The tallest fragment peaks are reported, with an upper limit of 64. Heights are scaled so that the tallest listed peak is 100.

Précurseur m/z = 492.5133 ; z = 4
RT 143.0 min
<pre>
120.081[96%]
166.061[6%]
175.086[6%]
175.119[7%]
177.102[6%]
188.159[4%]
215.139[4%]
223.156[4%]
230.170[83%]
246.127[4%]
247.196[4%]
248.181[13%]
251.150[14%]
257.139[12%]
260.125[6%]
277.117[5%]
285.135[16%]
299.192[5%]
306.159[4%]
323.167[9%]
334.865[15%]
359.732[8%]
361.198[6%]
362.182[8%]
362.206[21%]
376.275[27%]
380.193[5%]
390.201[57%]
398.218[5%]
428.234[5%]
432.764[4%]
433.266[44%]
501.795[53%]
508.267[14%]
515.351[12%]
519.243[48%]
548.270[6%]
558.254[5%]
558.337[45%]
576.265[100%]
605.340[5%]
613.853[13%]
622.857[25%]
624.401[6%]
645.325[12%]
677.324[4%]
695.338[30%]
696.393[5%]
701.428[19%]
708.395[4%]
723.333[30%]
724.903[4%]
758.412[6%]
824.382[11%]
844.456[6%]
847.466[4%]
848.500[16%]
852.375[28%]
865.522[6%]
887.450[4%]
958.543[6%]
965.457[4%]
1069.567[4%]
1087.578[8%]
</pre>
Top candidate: [+229.1629]-C[+57.0215]EGFELHFWRK[+229.1629] [0.99]
PTMs: a TMT 6/10/11-plex tag on the N-terminus, carbamidomethylation on C1 and a TMT 6/10/11-plex tag on K11
Molecular formula: C86[13C]8H137N21[15N]2O21S
Bond coverage: 9 of 10
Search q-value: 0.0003
Protein's organism: Homo sapiens
Observed mass: 1966.024 Da
Peak labels:
  376.28 y1
  359.73 y3 2+
  865.52 y4
  433.27 y4 2+
  501.80 y5 2+
  334.87 y5 3+
  558.34 y6 2+
  622.86 y7 2+
  696.39 y8 2+
  724.90 y9 2+
  390.20 b1
  519.24 b2
  576.27 b3
  723.33 b4
  852.38 b5
  965.46 b6
  515.35 y2-NH3
  701.43 y3-NH3
  848.50 y4-NH3
  613.85 y7-H2O 2+
  558.25 b3-H2O
  362.21 a1
  548.27 a3
  695.34 a4
  824.38 a5
  223.16 internal-LH-CO
  251.15 internal-LH
  257.14 internal-HF-CO
  277.12 internal-FE
  285.14 internal-HF
  362.18 internal-ELH-H2O
  380.19 internal-ELH
  398.22 internal-LHF
  120.08 immonium F
  230.17 intact tag

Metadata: The sample under study is from Homo sapiens. The sample: material: lung tissue; clinical group: never-smoker lung adenocarcinoma without EGFR or ALK alteration; extract: tryptic peptides, high-pH reversed-phase fraction, global proteome; fraction: 15. Cleavage enzyme: trypsin. MS/MS on Q Exactive, fragmentation by HCD.